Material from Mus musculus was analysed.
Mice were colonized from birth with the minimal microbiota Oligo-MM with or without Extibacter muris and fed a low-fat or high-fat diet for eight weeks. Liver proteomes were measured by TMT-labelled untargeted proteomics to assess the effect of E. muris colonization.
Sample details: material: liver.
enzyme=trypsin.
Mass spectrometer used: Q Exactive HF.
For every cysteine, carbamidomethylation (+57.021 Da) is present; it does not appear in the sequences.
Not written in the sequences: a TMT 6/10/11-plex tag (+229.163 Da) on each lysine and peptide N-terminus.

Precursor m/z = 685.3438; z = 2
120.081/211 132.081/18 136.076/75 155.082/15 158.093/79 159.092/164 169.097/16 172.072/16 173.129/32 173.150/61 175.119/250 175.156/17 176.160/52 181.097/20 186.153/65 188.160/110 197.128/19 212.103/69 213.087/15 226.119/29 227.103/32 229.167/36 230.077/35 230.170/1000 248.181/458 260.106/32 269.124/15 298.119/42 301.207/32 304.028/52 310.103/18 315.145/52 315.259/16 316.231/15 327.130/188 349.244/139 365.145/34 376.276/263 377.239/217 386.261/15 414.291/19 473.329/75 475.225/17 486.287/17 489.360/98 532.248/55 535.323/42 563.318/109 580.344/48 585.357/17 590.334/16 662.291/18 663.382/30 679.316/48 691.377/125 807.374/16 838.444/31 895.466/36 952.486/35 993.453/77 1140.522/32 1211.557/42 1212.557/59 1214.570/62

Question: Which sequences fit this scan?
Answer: FWQFGGNER
Conf.: 0.99

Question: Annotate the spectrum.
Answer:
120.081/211[imm. F] 132.081/18[unassigned] 136.076/75[unassigned] 155.082/15[unassigned] 158.093/79[y1-NH3] 159.092/164[imm. W] 169.097/16[unassigned] 172.072/16[unassigned] 173.129/32[unassigned] 173.150/61[unassigned] 175.119/250[y1] 175.156/17[unassigned] 176.160/52[unassigned] 181.097/20[unassigned] 186.153/65[unassigned] 188.160/110[unassigned] 197.128/19[unassigned] 212.103/69[unassigned] 213.087/15[unassigned] 226.119/29[unassigned] 227.103/32[unassigned] 229.167/36[unassigned] 230.077/35[unassigned] 230.170/1000[intact tag] 248.181/458[unassigned] 260.106/32[unassigned] 269.124/15[unassigned] 298.119/42[unassigned] 301.207/32[unassigned] 304.028/52[unassigned] 310.103/18[unassigned] 315.145/52[unassigned] 315.259/16[unassigned] 316.231/15[unassigned] 327.130/188[unassigned] 349.244/139[a1] 365.145/34[unassigned] 376.276/263[unassigned] 377.239/217[b1] 386.261/15[unassigned] 414.291/19[unassigned] 473.329/75[unassigned] 475.225/17[y4] 486.287/17[unassigned] 489.360/98[unassigned] 532.248/55[y5] 535.323/42[a2] 563.318/109[b2] 580.344/48[unassigned] 585.357/17[unassigned] 590.334/16[unassigned] 662.291/18[y6-NH3] 663.382/30[a3] 679.316/48[y6] 691.377/125[b3] 807.374/16[y7] 838.444/31[b4] 895.466/36[b5] 952.486/35[b6] 993.453/77[y8] 1140.522/32[unassigned] 1211.557/42[unassigned] 1212.557/59[unassigned] 1214.570/62[unassigned]

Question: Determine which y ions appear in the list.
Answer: y1, y4, y5, y6, y7 and y8.

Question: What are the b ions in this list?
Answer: b1, b2, b3, b4, b5 and b6.